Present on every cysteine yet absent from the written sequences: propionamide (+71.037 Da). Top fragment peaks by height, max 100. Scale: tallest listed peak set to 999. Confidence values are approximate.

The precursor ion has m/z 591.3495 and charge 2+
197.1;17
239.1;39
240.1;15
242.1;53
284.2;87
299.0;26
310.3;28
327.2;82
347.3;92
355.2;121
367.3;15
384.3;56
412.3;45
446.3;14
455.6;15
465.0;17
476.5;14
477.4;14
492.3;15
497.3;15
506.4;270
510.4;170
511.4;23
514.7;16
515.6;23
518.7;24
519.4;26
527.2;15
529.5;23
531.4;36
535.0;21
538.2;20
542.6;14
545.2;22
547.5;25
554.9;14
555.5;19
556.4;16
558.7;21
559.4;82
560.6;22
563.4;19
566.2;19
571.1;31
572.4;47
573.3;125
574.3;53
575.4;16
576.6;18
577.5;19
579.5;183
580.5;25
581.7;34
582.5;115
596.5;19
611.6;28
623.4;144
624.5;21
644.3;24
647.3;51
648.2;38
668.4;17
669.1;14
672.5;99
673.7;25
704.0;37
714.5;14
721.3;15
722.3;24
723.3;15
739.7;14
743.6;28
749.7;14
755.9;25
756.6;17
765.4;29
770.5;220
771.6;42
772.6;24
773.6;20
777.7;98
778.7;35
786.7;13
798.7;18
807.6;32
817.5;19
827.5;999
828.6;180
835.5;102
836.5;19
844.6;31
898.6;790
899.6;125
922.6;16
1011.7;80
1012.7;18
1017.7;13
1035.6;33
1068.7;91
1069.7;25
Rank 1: LGIAGFIYSLK, 99%
Mods: none
Molecular formula: C58H92N12O14
Monoisotopic mass: 1180.6856 Da
Error: -1.0 ppm
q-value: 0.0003
Residues the ladder does not order: S9-L10
Fragment assignments:
| m/z | ion |
|---|---|
| 284.2 | b3 |
| 327.2 | a4 |
| 347.3 | y3 |
| 355.2 | b4 |
| 384.3 | a5 |
| 412.3 | b5 |
| 506.4 | y9++ |
| 510.4 | y4 |
| 511.4 | y4 isotope |
| 531.4 | a6 |
| 535.0 | y10++ |
| 559.4 | b6 |
| 582.5 | precursor-H2O++ |
| 623.4 | y5 |
| 624.5 | y5 isotope |
| 672.5 | b7 |
| 673.7 | b7 isotope |
| 770.5 | y6 |
| 771.6 | y6 isotope |
| 807.6 | a8 |
| 827.5 | y7 |
| 828.6 | y7 isotope |
| 835.5 | b8 |
| 836.5 | b8 isotope |
| 898.6 | y8 |
| 899.6 | y8 isotope |
| 1011.7 | y9 |
| 1012.7 | y9 isotope |
| 1035.6 | b10 |
| 1068.7 | y10 |
| 1069.7 | y10 isotope |

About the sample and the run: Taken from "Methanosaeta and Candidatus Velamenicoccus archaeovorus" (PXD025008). Conditions of this sample: run type: fraction series; organism: Methanosaeta and Candidatus Velamenicoccus archaeovorus (enrichment culture); material: cells; medium: methanogenic medium with limonene as carbon source; extract: 10 000 S pellet (10kS cells); fraction: gel slice 10. Digestion: trypsin. MS/MS on LTQ Orbitrap Velos, fragmentation by CID. Expect fragment mass errors of up to 0.5 m/z.